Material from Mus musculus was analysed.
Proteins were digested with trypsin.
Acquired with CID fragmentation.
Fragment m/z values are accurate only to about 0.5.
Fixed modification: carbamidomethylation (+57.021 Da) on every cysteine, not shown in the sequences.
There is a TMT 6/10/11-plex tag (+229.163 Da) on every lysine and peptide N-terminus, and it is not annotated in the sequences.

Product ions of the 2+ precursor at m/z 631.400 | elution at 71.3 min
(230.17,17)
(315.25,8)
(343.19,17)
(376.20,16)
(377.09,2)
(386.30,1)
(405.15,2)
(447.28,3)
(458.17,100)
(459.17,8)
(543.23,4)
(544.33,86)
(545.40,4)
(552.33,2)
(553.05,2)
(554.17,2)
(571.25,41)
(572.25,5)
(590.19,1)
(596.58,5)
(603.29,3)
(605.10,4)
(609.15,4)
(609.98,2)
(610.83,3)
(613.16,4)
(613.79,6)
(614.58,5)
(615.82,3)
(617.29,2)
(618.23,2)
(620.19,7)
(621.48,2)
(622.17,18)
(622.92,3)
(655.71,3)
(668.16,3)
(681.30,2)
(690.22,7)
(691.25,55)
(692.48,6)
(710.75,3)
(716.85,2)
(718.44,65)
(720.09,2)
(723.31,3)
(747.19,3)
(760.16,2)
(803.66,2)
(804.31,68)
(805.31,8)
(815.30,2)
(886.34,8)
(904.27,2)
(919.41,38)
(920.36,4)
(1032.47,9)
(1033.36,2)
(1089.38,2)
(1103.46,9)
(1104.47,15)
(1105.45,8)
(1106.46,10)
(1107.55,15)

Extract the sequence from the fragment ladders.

The precursor ion (m/z 631.400, charge 2+) has a neutral mass of 1260.785 Da.

The y ladder begins at 19.018 (water plus a proton) and is read from the C-terminus:
y1 376.20: +357.18 = K(+229.16)
y2 447.28: +71.08 = A
y3 544.33: +97.05 = P
y4 691.25: +146.92 = F
y5 804.31: +113.06 = L/I
y6 919.41: +115.10 = D
The gap from the last y ion to the whole peptide (MH+) is 342.38, which corresponds to L/I with the terminal +229.16

b series, read from the N-terminus, starting from a proton (1.007):
b1 343.19: +342.18 = L/I with the terminal +229.16
b2 458.17: +114.98 = D
b3 571.25: +113.08 = L/I
b4 718.44: +147.19 = F
b5 815.30: +96.86 = P
b6 886.34: +71.04 = A
Delta mass, final b ion to full peptide (MH+ minus water): 357.44 = K(+229.16)

The peptide comes out as IDIFPAK, calculated mass 1260.785 Da. Caveat: nothing in these steps tells L from I.

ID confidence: very high
Annotation: a1 315.25; b1 343.19; y1 376.20; y1 isotope 377.09; y2 447.28; b2 458.17; b2 isotope 459.17; a3 543.23; y3 544.33; y3 isotope 545.40; b3 571.25; b3 isotope 572.25; precursor-H2O++ 622.17; y4 691.25; b4 718.44; y5 804.31; y5 isotope 805.31; b5 815.30; b6 886.34; y6 919.41; y6 isotope 920.36